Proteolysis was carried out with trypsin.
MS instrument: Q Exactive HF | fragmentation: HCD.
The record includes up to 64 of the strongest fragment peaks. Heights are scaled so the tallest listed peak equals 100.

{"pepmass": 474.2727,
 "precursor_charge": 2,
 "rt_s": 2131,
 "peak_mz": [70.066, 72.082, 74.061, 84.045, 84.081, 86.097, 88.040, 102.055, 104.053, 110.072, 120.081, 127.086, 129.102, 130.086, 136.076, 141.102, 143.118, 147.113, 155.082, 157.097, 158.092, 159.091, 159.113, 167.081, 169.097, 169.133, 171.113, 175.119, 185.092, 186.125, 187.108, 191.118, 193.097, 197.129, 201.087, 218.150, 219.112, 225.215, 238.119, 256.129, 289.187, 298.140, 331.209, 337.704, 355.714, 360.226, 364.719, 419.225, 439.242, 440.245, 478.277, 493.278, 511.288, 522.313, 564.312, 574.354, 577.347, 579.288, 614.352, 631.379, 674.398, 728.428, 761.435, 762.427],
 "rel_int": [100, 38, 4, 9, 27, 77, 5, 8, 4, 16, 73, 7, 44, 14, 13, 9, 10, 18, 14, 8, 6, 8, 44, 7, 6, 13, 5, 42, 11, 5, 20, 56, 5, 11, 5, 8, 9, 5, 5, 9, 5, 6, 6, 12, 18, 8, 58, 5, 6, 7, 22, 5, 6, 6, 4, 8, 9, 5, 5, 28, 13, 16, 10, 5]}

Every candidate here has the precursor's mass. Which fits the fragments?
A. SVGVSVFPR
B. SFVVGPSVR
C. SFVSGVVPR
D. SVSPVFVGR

Option D. Number of matched b and y ions: 3 for A, 2 for B, 2 for C and 8 for D.

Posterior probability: 90%
Peak labels: 70.066 is immonium P, 120.081 is immonium F, 159.113 is a2, 175.119 is y1, 72.082 is immonium V, 478.277 is y4, 187.108 is b2, 674.398 is y6, 337.704 is y6^2, 761.435 is y7, 256.129 is b3-H2O, 577.347 is y5, 169.097 is b2-H2O, 158.092 is y1-NH3, 331.209 is y3
Probably mixed in: AFPGTLAAAK (2+), giving 147.113 is y1, 218.150 is y2, 219.112 is b2, 289.187 is y3, 360.226 is y4, 574.354 is y6, 631.379 is y7, 728.428 is y8